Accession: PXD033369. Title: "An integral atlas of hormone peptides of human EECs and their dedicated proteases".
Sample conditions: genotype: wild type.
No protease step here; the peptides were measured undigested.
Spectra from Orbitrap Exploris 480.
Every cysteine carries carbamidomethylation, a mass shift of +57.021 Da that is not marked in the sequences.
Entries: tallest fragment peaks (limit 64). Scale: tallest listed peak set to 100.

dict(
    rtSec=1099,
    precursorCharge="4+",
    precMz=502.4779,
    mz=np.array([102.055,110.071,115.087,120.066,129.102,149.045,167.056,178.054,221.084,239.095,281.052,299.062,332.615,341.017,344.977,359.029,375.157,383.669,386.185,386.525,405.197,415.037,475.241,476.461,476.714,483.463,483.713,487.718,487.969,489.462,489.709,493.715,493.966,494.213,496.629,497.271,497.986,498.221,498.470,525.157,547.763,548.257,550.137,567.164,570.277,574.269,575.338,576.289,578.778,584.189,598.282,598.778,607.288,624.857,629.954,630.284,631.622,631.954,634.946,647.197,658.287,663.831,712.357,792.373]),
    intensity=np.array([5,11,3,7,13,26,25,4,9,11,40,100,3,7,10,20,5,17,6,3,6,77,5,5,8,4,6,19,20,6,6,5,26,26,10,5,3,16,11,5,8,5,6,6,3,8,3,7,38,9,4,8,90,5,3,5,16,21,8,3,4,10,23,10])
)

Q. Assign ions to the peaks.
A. 120.066 -> y1 +T | 578.778 -> y9++ | 386.185 -> y9+++ | 607.288 -> y10++ +G | 405.197 -> y10+++ | 663.831 -> y11++ +L | 712.357 -> y12++ +P | 475.241 -> y12+++ | 792.373 -> y13++ +C | 574.269 -> y14+++ +H | 631.622 -> y16+++ +GD | 584.189 -> b5 | 629.954 -> b16+++ | 102.055 -> y1-H2O | 598.282 -> y10-H2O++ | 598.778 -> y10-NH3++ | 567.164 -> b5-NH3 | 332.615 -> b6-NH3++ | 494.213 -> b10-H2O++ | 498.221 -> parent-NH3++++ | 110.071 -> imm(H) | 498.470 -> parent-NH3++++ iso1 | 630.284 -> b16+++ iso1 | 631.954 -> y16+++ iso1

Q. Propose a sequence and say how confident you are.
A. NGDHCPLGPGRCCRLHT
Confidence: 99%

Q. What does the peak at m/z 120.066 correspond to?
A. The ion y1 accounts for m/z 120.066: the last residue (T), charge 1+.

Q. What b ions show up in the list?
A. b5 and b16.

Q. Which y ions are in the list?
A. y1, y9, y10, y11, y12, y13, y14 and y16.

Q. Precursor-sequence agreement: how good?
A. The error is +2.2 ppm, given a calculated m/z of 502.4768.